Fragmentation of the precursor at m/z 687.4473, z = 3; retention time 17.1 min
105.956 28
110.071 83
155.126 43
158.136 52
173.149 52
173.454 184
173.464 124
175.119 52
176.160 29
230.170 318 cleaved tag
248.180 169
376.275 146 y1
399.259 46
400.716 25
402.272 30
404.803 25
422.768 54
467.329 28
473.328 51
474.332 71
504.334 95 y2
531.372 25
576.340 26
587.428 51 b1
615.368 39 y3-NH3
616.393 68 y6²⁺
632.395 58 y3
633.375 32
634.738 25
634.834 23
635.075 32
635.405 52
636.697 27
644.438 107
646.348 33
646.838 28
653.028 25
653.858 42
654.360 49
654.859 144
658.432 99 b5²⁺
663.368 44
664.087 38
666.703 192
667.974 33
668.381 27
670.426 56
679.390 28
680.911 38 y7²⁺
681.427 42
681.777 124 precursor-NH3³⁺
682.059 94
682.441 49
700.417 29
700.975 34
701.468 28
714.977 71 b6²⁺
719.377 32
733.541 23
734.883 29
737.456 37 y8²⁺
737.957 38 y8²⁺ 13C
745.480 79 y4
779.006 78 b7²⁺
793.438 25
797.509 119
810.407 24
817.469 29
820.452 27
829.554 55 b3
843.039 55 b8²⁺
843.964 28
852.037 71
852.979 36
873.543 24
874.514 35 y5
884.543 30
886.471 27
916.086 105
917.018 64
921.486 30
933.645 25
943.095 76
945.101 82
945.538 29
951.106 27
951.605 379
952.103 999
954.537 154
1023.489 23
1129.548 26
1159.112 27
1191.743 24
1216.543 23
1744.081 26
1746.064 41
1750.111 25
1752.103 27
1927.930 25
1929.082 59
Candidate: [TMT6plex]-K[TMT6plex]IEK[TMT6plex]EIQQK[TMT6plex]
P(correct): 99%
Modified residues: a TMT 6/10/11-plex tag on the N-terminus, a TMT 6/10/11-plex tag on K1, a TMT 6/10/11-plex tag on K4 and a TMT 6/10/11-plex tag on K9
Calculated monoisotopic mass: 2059.3177 Da
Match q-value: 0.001
From protein: Leucine--tRNA ligase, cytoplasmic (LARS1, Q9P2J5)
Location: 15-23
Taxon: Homo sapiens
Stretches of unproven order: none

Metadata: The sample was prepared from Homo sapiens. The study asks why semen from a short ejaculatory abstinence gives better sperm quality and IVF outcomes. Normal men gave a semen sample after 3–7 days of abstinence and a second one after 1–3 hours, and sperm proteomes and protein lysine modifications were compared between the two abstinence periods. Experimental condition: material: sperm from semen; clinical group: normal. For digestion, trypsin was used. The fragmentation method was HCD, and the measurements were made on Orbitrap Fusion.